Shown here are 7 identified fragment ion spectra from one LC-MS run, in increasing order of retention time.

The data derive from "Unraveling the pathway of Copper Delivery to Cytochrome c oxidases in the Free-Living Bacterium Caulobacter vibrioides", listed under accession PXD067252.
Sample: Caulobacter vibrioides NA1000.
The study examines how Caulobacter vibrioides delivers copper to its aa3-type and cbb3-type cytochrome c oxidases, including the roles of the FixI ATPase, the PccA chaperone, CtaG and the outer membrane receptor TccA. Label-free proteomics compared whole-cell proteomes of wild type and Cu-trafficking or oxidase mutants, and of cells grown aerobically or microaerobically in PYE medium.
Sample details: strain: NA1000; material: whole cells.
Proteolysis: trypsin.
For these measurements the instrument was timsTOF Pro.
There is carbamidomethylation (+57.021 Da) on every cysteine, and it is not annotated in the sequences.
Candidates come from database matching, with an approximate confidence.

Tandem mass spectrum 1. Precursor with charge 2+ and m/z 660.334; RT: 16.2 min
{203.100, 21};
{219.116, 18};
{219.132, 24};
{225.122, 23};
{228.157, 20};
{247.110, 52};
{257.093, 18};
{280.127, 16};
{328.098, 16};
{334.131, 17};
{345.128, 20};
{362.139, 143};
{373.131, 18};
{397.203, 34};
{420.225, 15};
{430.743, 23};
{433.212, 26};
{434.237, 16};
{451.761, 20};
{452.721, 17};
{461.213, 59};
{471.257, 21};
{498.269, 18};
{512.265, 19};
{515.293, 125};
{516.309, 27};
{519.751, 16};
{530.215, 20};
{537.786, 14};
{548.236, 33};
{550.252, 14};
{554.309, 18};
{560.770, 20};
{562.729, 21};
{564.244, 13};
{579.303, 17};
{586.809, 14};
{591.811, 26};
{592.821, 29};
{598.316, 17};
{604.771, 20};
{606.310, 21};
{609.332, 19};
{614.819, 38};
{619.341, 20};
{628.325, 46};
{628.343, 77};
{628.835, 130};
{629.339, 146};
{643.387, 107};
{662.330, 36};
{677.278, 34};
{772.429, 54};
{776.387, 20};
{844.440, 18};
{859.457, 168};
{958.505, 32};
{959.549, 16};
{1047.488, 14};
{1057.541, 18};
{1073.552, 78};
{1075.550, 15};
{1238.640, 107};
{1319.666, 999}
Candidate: M[+15.9949]VDVSEKPATAR - confident, 99%
Chemical formula: C54H94N16O20S | Monoisotopic mass: 1318.6551 Da
Labelled peaks: y5 515.293, y6 643.387, y7 772.429, y8 859.457, y10 1073.552, y11++ 586.809, b2 247.110, b3 362.139, b5 548.236, b6 677.278, y5-NH3 498.269, y9-NH3++ 471.257, a2 219.116, prec 1319.666

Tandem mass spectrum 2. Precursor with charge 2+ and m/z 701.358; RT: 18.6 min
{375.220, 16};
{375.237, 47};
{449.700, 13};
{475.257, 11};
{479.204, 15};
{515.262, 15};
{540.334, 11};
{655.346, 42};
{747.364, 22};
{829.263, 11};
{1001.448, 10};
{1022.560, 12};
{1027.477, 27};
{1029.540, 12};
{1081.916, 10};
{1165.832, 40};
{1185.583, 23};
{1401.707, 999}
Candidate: AQALRDEQDSLR - fairly confident, 90%
Chemical formula: C56H96N20O22 | Monoisotopic mass: 1400.7008 Da
Labelled peaks: y3 375.237, y6 747.364, b5 540.334, b6 655.346, b9 1027.477, y8-NH3 1001.448, y10-NH3 1185.583, prec 1401.707

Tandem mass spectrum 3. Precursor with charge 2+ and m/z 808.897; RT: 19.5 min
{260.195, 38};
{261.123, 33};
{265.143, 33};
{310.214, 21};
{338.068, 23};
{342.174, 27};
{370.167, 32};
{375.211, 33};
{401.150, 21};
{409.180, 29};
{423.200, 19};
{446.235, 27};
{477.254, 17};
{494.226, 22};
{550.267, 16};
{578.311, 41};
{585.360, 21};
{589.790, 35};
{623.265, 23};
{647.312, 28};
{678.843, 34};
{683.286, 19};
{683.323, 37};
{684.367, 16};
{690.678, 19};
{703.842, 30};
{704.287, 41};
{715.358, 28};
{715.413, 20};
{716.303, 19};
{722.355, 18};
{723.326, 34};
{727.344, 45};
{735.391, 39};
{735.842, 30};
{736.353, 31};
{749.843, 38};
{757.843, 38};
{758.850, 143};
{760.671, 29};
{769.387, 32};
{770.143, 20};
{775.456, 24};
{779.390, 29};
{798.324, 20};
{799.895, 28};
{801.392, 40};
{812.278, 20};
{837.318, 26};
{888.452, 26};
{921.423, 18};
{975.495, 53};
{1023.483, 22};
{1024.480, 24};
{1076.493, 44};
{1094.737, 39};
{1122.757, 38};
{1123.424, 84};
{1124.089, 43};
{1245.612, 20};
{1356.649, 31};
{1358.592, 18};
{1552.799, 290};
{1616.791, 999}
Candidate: M[+15.9949]LLMHSNNREDIK - fairly confident, 90%
Chemical formula: C66H113N21O22S2 | Monoisotopic mass: 1615.7810 Da
Labelled peaks: y2 260.195, y7 888.452, y8 975.495, y11 1356.649, y11++ 678.843, y12++ 735.391, b2 261.123, b12++ 735.842, b3-CH4SO 310.214, b5-CH4SO 578.311, b12-NH3++ 727.344, prec-H2O++ 799.895, prec 1616.791

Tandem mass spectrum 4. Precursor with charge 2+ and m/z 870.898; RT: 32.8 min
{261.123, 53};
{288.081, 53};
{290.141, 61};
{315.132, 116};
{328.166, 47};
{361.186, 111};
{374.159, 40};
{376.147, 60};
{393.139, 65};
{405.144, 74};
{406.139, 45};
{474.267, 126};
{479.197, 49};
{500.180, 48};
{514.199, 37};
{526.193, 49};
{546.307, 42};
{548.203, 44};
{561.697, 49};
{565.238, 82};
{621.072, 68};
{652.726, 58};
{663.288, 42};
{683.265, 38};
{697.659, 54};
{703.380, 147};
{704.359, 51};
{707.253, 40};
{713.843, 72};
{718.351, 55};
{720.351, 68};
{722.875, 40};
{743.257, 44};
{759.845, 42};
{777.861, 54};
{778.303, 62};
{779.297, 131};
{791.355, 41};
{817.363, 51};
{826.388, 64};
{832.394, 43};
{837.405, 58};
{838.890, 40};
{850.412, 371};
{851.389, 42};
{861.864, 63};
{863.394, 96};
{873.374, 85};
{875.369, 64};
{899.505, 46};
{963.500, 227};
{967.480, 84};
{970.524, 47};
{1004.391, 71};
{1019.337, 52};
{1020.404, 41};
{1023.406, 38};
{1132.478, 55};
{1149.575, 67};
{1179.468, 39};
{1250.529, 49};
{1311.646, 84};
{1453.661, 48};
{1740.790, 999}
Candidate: AAGDDYNAIM[+15.9949]ASALADR - confident, 99%
Chemical formula: C71H113N21O28S | Monoisotopic mass: 1739.7785 Da
Labelled peaks: y3 361.186, y4 474.267, y7 703.380, y8 850.412, y9 963.500, y12 1311.646, y13++ 713.843, b4 315.132, b8 778.303, y8-H2O 832.394, y9-CH4SO 899.505, y15-NH3++ 791.355, y16-H2O++ 826.388, b9-H2O 873.374, b10-H2O 1020.404, b12-NH3 1179.468, prec 1740.790

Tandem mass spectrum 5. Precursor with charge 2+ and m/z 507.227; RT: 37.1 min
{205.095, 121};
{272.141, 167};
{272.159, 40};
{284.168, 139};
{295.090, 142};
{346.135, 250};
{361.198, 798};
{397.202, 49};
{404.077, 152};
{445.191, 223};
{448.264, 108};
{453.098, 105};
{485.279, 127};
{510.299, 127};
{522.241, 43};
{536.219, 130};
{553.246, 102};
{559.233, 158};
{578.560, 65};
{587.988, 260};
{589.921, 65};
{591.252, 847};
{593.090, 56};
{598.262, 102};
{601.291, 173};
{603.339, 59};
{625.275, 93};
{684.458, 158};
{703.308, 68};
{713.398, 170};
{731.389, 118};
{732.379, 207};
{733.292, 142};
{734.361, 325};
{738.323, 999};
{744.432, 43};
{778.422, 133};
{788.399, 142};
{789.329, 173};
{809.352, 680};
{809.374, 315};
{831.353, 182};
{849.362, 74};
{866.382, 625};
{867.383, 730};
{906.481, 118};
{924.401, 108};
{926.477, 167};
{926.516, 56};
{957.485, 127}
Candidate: FGAFDDWR - confident, 99%
Chemical formula: C48H60N12O13 | Monoisotopic mass: 1012.4403 Da
Labelled peaks: y2 361.198, y4 591.252, y5 738.323, y6 809.352, y7 866.382, b2 205.095, y7-NH3 849.362

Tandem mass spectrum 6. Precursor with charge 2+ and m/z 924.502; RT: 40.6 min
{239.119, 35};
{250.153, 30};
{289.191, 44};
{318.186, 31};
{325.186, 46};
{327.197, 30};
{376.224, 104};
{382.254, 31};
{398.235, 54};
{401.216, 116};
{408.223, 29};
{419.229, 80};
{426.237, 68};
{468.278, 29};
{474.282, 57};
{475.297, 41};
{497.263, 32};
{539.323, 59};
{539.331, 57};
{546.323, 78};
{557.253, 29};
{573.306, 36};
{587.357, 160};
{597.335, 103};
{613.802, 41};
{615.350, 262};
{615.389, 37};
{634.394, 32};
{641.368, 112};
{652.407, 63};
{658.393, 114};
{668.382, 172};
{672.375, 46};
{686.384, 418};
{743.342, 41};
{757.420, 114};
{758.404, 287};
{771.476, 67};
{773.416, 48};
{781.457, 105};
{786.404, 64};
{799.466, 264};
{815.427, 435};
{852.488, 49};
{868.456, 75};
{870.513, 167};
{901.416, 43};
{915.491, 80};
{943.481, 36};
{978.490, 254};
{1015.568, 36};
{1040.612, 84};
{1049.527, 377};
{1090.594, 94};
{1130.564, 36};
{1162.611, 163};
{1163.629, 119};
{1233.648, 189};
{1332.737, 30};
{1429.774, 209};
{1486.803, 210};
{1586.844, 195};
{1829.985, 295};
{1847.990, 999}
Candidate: LFTGPVAIAYGPDAVSAAK - confident, 99%
Chemical formula: C86H134N20O25 | Monoisotopic mass: 1846.9829 Da
Labelled peaks: y3 289.191, y4 376.224, y5 475.297, y6 546.323, y8 758.404, y9 815.427, y9++ 408.223, y10 978.490, y11 1049.527, y12 1162.611, y13 1233.648, y14 1332.737, y15 1429.774, y16 1486.803, b4 419.229, b6 615.350, b7 686.384, b8 799.466, b9 870.513, b11 1090.594, y12-NH3++ 573.306, b4-H2O 401.216, b6-H2O 597.335, b7-H2O 668.382, b8-H2O 781.457, b9-H2O 852.488, b10-H2O 1015.568, a6 587.357, a7 658.393, a8 771.476, prec-H2O++ 915.491, prec 1847.990, internal-GPVA 325.186

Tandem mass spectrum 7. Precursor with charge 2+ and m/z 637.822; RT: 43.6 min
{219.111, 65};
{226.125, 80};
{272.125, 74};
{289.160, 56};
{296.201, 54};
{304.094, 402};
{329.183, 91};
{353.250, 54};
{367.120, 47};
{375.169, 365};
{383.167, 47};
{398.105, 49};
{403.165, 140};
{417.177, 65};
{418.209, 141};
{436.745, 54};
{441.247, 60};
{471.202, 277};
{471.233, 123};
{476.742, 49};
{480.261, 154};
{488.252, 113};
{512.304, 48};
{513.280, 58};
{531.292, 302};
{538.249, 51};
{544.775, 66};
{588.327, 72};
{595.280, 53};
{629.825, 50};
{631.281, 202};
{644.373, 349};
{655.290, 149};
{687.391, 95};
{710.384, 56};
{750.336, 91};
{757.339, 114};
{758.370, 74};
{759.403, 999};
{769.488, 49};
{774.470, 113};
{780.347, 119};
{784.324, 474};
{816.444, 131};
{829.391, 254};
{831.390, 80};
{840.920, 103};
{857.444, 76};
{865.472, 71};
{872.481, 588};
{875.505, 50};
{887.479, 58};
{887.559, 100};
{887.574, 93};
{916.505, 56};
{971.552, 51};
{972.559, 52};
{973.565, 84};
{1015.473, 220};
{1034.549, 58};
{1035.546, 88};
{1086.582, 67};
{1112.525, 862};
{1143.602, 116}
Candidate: MGDVLDLLENR - confident, 99%
Chemical formula: C53H91N15O19S | Monoisotopic mass: 1273.6336 Da
Labelled peaks: y2 289.160, y3 418.209, y4 531.292, y5 644.373, y6 759.403, y7 872.481, y7++ 436.745, y8 971.552, y9 1086.582, y10 1143.602, b3 304.094, b4 403.165, b6 631.281, b8 857.444, y4-H2O 513.280, a4 375.169, internal-GDV 272.125, y8 isotope 972.559
Likely also present: AHFDPSEIQLSQLLSVK, charge 3, m/z 638.01; its peaks: b4 471.202, y7 774.470, b7 784.324, y8 887.559